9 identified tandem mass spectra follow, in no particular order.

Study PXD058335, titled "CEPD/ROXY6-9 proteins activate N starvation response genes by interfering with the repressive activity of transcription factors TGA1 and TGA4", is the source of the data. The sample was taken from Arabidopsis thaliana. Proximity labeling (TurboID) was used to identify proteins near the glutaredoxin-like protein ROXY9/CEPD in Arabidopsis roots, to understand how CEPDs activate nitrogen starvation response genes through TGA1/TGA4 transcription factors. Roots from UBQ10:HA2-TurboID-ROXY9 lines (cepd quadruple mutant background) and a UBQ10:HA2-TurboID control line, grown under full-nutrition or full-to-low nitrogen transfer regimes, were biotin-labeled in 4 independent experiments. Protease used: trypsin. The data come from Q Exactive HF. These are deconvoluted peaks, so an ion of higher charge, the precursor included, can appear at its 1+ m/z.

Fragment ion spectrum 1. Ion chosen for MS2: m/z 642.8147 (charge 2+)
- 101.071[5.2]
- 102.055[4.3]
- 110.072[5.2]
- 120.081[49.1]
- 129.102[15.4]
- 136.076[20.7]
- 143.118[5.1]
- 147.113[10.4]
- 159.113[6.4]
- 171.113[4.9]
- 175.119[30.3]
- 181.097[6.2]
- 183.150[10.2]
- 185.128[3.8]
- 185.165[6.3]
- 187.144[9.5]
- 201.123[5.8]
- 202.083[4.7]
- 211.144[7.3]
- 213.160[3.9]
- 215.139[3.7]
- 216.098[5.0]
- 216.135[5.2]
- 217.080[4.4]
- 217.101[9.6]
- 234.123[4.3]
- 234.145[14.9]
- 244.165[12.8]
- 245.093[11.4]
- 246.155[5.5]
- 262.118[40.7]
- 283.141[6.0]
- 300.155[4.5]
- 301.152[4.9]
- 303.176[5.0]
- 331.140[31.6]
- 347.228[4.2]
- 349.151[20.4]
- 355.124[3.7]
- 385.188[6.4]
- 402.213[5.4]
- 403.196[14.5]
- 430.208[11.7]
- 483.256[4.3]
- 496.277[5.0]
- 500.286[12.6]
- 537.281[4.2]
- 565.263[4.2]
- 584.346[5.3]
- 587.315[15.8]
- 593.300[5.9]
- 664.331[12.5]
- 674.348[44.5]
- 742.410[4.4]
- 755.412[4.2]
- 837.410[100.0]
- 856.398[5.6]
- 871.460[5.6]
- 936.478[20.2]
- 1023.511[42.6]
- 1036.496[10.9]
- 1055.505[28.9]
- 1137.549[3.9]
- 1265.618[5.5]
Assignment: FNSVYSSPLDR 0.99
Chemical formula: C57H85N15O19
Calculated monoisotopic mass: 1283.6146 Da
Ions assigned:
175.12  y1
500.29  y4
587.32  y5
674.35  y6
837.41  y7
936.48  y8
1023.51  y9
1137.55  y10
262.12  b2
349.15  b3
483.26  y4-17
245.09  b2-17
331.14  b3-18
430.21  b4-18
234.12  a2
183.15  int. PL-28
202.08  int. NS
211.14  int. PL
283.14  int. NSV-18
301.15  int. NSV
120.08  imm F
136.08  imm Y

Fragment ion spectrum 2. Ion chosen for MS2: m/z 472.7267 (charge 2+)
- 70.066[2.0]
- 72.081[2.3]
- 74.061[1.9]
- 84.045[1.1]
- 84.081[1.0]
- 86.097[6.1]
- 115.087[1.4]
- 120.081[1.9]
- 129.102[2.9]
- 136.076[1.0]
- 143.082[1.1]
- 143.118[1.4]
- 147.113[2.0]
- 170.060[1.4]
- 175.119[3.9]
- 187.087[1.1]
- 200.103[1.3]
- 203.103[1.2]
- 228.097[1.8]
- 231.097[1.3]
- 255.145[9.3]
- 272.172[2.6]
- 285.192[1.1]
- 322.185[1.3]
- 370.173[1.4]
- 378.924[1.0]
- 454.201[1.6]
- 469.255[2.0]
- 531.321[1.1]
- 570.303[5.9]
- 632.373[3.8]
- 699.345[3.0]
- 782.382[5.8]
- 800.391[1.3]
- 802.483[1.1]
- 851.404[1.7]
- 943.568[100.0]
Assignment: GSTETFFR 0.90
Chemical formula: C42H61N11O14
Calculated monoisotopic mass: 943.4399 Da
Ions assigned:
175.12  y1
322.19  y2
469.26  y3
570.30  y4
699.35  y5
800.39  y6
782.38  y6-18
228.10  b3-18
74.06  imm T
84.05  imm E-18
120.08  imm F

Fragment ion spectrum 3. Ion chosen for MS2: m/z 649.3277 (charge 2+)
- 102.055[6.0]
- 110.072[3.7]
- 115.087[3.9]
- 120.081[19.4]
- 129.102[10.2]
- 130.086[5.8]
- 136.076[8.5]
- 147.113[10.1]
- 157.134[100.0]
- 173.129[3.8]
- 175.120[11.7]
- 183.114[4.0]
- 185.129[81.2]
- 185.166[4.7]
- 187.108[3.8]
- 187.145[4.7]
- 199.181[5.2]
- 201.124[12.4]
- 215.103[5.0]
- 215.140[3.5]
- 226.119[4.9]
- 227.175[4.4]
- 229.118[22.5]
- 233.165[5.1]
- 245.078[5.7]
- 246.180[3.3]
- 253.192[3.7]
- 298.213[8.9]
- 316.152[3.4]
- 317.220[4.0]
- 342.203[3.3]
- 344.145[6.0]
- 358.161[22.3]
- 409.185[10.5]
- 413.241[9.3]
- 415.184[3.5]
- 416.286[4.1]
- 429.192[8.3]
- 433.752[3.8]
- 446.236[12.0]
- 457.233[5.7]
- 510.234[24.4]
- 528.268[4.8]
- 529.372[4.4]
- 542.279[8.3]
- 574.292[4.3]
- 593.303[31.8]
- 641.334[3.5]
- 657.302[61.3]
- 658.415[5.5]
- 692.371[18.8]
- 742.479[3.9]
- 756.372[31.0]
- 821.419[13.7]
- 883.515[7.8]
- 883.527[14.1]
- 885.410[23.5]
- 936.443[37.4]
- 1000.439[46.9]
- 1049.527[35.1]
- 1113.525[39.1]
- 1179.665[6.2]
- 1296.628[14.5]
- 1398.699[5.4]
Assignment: AILDEVFTSM(ox)R 0.99
Chemical formula: C56H92N14O19S
Calculated monoisotopic mass: 1296.6384 Da
Ions assigned:
175.12  y1
409.19  y3
510.23  y4
657.30  y5
756.37  y6
885.41  y7
1000.44  y8
1113.53  y9
185.13  b2
298.21  b3
413.24  b4
542.28  b5
446.24  y4-64
593.30  y5-64
692.37  y6-64
821.42  y7-64
936.44  y8-64
1049.53  y9-64
157.13  a2
199.18  int. IL-28
201.12  int. LD-28
227.18  int. IL
229.12  int. LD
245.08  int. DE
342.20  int. ILD
344.15  int. DEV
358.16  int. LDE
457.23  int. LDEV
102.06  imm E
120.08  imm F

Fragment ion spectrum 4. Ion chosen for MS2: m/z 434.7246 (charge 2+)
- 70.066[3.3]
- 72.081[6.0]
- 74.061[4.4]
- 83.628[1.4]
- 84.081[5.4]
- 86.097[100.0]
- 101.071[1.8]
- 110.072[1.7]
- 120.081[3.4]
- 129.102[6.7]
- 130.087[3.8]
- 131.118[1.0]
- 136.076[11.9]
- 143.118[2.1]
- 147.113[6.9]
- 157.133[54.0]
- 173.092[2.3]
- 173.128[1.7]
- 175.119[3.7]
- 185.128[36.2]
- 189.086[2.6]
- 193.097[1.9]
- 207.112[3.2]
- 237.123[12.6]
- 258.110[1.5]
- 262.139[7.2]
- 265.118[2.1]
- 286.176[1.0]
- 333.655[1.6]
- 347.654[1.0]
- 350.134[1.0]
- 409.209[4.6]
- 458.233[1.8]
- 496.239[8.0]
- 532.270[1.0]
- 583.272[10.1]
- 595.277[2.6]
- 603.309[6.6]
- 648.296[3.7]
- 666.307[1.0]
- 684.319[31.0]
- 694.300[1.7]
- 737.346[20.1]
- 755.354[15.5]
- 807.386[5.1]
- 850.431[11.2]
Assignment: LATSSFDK 0.99
Chemical formula: C38H61N9O14
Calculated monoisotopic mass: 867.4338 Da
Ions assigned:
147.11  y1
262.14  y2
409.21  y3
496.24  y4
583.27  y5
684.32  y6
755.35  y7
185.13  b2
286.18  b3
129.10  y1-18
130.09  y1-17
666.31  y6-18
333.66  y6-18(2+)
737.35  y7-18
157.13  a2
173.09  int. AT
189.09  int. TS
350.13  int. SFD
74.06  imm T
84.08  imm K-17
86.10  imm L/I
120.08  imm F

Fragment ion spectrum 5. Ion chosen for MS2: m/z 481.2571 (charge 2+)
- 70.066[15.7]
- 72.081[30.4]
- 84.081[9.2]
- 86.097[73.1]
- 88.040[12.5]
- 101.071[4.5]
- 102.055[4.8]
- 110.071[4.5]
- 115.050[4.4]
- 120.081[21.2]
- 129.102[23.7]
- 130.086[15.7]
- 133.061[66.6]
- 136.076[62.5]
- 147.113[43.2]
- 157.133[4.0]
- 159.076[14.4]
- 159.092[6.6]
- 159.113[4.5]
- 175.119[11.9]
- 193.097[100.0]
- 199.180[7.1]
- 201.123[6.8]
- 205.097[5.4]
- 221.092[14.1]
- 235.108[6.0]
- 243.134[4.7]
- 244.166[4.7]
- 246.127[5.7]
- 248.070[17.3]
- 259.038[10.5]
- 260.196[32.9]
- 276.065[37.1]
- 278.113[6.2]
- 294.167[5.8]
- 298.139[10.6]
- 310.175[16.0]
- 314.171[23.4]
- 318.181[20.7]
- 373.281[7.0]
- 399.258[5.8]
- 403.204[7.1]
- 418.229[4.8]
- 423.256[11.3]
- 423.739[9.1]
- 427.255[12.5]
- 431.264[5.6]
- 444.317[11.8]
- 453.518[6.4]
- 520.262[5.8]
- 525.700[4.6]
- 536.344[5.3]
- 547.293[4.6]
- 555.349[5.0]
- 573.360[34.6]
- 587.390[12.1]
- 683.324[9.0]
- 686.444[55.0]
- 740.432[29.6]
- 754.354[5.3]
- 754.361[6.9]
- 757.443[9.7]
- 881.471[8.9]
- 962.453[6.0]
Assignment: DC(cam)LEAILK 0.99
Chemical formula: C41H72N10O14S
Calculated monoisotopic mass: 960.4950 Da
Ions assigned:
147.11  y1
260.20  y2
373.28  y3
444.32  y4
573.36  y5
686.44  y6
423.74  y7(2+)
276.07  b2
129.10  y1-18
130.09  y1-17
555.35  y5-18
88.04  a1
248.07  a2
314.17  int. LEA
427.26  int. LEAI
84.08  imm K-17
86.10  imm L/I
102.06  imm E

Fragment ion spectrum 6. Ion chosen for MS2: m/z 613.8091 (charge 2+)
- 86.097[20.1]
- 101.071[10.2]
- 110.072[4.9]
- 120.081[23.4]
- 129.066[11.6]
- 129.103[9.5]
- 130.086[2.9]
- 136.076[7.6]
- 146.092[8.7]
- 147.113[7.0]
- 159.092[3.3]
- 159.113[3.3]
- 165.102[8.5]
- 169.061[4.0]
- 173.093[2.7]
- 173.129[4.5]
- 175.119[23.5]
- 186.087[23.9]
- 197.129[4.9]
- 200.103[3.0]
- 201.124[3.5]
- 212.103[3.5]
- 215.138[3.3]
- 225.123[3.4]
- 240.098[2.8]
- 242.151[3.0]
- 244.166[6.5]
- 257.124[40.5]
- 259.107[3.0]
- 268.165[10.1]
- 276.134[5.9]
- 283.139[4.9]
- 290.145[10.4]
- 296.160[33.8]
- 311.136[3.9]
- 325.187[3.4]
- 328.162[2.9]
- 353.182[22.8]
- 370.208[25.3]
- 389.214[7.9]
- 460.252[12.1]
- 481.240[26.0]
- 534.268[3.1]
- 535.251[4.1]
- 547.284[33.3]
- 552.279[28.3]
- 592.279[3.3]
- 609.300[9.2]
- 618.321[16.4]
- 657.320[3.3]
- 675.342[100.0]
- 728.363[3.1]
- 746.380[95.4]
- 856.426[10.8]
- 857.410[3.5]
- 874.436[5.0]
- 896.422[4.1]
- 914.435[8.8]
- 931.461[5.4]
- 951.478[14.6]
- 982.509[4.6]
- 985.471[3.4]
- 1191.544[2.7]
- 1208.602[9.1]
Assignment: (pyro)-QLAGQAGASAVDR 0.99
Chemical formula: C50H83N17O19
Calculated monoisotopic mass: 1225.6051 Da
Ions assigned:
175.12  y1
290.15  y2
389.21  y3
460.25  y4
547.28  y5
618.32  y6
675.34  y7
746.38  y8
874.44  y9
931.46  y10
225.12  b2
296.16  b3
353.18  b4
481.24  b5
552.28  b6
609.30  b7
728.36  y8-18
856.43  y9-18
857.41  y9-17
914.44  y10-17
985.47  y11-17
534.27  b6-18
535.25  b6-17
592.28  b7-17
197.13  a2
268.17  a3
325.19  a4
129.07  int. AG
186.09  int. GQ
200.10  int. QA
242.15  int. LAG
257.12  int. AGQ
328.16  int. AGQA
370.21  int. LAGQ
86.10  imm L/I
101.07  imm Q

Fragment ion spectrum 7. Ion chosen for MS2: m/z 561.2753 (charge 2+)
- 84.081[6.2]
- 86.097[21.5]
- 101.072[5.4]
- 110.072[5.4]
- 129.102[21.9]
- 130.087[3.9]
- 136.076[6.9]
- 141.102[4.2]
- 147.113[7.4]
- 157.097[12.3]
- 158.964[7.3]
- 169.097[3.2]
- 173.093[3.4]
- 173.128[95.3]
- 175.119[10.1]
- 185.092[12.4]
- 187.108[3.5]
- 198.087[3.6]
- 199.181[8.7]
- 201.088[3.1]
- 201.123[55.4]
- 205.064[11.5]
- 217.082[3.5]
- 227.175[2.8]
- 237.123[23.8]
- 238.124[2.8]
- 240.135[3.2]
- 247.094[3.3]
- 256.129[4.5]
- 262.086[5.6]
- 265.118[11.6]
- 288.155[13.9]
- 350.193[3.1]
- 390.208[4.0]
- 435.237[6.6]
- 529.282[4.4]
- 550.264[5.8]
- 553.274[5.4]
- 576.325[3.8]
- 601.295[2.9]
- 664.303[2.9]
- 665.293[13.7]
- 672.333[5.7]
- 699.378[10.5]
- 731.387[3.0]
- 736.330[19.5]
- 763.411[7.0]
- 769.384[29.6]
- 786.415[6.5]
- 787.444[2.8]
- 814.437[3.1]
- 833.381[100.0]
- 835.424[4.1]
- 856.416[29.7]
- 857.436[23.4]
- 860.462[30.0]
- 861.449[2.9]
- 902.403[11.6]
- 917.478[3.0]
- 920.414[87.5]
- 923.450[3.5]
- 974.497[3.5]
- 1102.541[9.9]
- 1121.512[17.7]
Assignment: M(ox)GGPPLYSQR 0.90
Chemical formula: C48H76N14O15S
Calculated monoisotopic mass: 1120.5335 Da
Ions assigned:
175.12  y1
390.21  y3
553.27  y4
763.41  y6
860.46  y7
917.48  y8
974.50  y9
205.06  b2
262.09  b3
198.09  b3-64
86.10  imm L/I
101.07  imm Q
136.08  imm Y
Probable second peptide in the scan: TVSPADDIM(ox)R (2+, m/z 560.77): b2 201.12, b3 288.16, y3 435.24, y4 550.26, y5 665.29, y6 736.33, y7 833.38, y8 920.41

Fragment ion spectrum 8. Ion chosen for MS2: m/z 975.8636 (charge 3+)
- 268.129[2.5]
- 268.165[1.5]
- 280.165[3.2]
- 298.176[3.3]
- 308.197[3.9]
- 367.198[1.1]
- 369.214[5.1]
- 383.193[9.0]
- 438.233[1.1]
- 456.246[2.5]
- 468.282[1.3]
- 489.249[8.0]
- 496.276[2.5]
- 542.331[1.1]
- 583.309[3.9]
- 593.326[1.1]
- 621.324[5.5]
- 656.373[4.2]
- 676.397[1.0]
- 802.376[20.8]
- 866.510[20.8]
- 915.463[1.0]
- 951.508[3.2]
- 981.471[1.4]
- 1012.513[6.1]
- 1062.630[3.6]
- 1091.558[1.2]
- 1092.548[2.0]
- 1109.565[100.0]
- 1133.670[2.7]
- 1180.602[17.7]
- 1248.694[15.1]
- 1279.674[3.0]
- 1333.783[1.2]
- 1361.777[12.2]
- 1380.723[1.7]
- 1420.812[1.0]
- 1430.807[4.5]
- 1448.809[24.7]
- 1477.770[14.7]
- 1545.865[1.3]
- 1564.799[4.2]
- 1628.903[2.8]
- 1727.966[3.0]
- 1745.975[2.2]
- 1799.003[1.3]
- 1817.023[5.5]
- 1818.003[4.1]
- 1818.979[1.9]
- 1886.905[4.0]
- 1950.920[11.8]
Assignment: KIGAATNPIPVADISPTVAPPIPSEPMNK 0.99
Chemical formula: C131H217N33O40S
Calculated monoisotopic mass: 2924.5681 Da
Ions assigned:
489.25  y4
802.38  y7
915.46  y8
1012.51  y9
1109.57  y10
1180.60  y11
1279.67  y12
1380.72  y13
1477.77  y14
1564.80  y15
542.33  b6
656.37  b7
866.51  b9
1062.63  b11
1133.67  b12
1248.69  b13
1361.78  b14
1448.81  b15
1545.87  b16
1745.98  b18
1817.02  b19
1091.56  y10-18
1092.55  y10-17
1430.81  b15-18
1628.90  b17-18
1727.97  b18-18
1799.00  b19-18
1333.78  a14
1420.81  a15
268.17  int. PVA
280.17  int. ISP-18
298.18  int. ISP
308.20  int. PIP
369.21  int. PTVA
383.19  int. PVAD
496.28  int. PVADI
583.31  int. PVADIS
593.33  int. PIPVAD
621.32  int. PPIPSE

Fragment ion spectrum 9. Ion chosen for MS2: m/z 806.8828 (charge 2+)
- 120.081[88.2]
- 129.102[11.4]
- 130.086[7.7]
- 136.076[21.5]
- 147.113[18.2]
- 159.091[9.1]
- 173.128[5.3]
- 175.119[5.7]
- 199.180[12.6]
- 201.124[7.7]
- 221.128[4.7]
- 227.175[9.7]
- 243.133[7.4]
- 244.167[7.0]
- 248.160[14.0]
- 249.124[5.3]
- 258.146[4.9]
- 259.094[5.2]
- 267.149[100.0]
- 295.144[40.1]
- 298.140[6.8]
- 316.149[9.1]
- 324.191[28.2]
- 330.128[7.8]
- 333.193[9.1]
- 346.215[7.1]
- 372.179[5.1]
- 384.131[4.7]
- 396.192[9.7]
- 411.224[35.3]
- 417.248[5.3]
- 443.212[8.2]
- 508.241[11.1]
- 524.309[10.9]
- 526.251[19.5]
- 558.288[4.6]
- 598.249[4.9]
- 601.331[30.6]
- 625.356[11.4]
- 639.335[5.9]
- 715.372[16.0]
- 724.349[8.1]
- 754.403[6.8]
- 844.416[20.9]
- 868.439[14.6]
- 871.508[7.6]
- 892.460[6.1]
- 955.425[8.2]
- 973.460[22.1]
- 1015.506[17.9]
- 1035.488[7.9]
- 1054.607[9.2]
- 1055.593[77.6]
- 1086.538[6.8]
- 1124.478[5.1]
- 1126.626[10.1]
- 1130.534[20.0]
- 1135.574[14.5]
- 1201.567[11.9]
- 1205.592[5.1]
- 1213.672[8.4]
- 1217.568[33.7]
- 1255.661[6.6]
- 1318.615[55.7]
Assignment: FFTSDFNETIYTK 0.99
Chemical formula: C76H105N15O24
Calculated monoisotopic mass: 1611.7457 Da
Ions assigned:
147.11  y1
248.16  y2
411.22  y3
524.31  y4
625.36  y5
754.40  y6
868.44  y7
1015.51  y8
1130.53  y9
1217.57  y10
1318.62  y11
295.14  b2
396.19  b3
598.25  b5
129.10  y1-18
130.09  y1-17
267.15  a2
221.13  int. FT-28
249.12  int. FT
120.08  imm F
136.08  imm Y